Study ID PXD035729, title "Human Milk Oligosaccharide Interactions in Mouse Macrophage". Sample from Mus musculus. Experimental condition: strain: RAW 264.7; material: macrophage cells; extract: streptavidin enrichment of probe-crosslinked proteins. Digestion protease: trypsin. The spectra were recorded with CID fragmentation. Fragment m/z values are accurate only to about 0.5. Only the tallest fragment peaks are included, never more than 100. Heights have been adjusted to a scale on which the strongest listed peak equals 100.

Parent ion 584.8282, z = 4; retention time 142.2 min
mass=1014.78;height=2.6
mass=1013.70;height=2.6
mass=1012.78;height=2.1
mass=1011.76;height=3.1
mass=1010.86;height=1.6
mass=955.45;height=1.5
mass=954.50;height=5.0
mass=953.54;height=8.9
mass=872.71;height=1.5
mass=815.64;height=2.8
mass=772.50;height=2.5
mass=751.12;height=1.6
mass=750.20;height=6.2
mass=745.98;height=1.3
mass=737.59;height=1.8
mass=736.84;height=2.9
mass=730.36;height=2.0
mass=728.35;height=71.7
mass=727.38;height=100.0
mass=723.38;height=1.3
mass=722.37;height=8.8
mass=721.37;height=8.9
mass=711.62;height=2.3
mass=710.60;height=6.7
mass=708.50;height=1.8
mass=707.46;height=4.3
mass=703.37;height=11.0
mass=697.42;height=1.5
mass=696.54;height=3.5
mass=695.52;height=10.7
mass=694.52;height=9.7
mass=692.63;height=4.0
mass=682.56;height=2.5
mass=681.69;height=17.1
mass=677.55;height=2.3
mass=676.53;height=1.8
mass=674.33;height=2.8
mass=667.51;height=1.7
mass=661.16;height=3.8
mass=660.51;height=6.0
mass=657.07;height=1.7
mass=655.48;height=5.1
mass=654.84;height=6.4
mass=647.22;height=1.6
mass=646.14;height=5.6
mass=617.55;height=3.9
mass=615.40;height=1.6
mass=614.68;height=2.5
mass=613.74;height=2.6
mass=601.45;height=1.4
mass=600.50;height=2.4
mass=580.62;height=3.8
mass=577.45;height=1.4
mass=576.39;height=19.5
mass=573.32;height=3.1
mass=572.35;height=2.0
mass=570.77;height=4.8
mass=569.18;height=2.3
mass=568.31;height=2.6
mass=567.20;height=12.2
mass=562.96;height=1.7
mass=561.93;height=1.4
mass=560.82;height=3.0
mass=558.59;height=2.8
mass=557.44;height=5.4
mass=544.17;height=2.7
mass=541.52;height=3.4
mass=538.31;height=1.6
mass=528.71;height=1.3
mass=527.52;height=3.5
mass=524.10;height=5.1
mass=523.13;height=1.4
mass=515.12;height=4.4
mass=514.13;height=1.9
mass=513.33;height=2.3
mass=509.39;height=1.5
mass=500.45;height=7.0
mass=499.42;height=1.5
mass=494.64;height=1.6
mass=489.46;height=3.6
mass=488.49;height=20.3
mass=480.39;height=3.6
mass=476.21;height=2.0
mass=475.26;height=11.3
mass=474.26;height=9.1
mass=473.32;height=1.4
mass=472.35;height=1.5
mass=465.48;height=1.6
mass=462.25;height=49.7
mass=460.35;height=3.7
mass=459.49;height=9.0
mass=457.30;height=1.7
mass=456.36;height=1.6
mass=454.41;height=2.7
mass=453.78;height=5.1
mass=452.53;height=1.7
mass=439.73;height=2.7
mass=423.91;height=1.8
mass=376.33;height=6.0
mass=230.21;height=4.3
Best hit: [TMT6plex]-SYLNMDAIMEAIK[TMT6plex]K[TMT6plex] with a sodium ion in place of a proton (+21.982 Da) (unlocalised)
Probability: 90%
Protein's organism: Mus musculus
Precursor neutral mass: 2335.284 Da
Fragment ions: 376.33 [y(1)] | 459.49 [y(4)++] | 462.25 [b(2)-H2O] | 480.39 [b(2)] | 488.49 [b(6)++] | 681.69 [y(8)++] | 707.46 [b(4)] | 708.50 [b(4) isotope] | 815.64 [y(10)++]